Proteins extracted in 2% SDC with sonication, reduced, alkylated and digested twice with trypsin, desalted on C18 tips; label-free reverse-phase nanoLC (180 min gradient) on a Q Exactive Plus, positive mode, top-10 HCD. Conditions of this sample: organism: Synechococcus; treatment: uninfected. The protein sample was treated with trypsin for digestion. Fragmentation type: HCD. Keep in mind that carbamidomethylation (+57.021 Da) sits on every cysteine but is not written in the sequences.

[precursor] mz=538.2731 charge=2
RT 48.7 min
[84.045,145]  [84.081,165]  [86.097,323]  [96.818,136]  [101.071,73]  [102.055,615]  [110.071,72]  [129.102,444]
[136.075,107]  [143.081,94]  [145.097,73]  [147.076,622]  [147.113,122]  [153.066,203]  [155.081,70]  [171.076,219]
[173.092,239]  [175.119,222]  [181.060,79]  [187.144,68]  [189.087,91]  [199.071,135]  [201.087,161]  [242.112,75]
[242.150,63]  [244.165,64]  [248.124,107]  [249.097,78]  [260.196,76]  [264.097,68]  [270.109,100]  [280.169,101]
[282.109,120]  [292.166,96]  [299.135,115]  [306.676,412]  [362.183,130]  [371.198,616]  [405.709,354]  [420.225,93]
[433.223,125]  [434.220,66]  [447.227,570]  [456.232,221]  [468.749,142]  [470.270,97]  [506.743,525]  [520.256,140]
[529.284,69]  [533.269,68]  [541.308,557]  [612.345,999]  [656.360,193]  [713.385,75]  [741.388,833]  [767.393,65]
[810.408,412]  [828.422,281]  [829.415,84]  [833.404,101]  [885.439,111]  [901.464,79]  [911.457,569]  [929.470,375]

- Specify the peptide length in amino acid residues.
  Residue count: 11.

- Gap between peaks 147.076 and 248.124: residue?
  The residue matching the gap of 101.048 is threonine (T), residue mass 101.048.

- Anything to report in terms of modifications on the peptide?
  Modifications to report: none.

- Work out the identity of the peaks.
  84.045 Imm-E-H2O | 86.097 Imm-L/I | 102.055 Imm-E | 143.081 int. AA | 145.097 int. TA-CO | 147.076 y_2 | 155.081 int. TA-H2O | 171.076 int. ST-H2O | 173.092 int. TA | 189.087 int. ST | 201.087 int. AE | 248.124 y_3 | 306.676 b_6^2 | 371.198 b_7^2 | 405.709 b_8-H2O^2 | 456.232 b_9-H2O^2 | 470.270 b_4 | 541.308 b_5 | 612.345 b_6 | 741.388 b_7 | 810.408 b_8-H2O | 828.422 b_8 | 911.457 b_9-H2O | 929.470 b_9

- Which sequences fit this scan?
  RLAEAAESTAG
Confidence: 0.99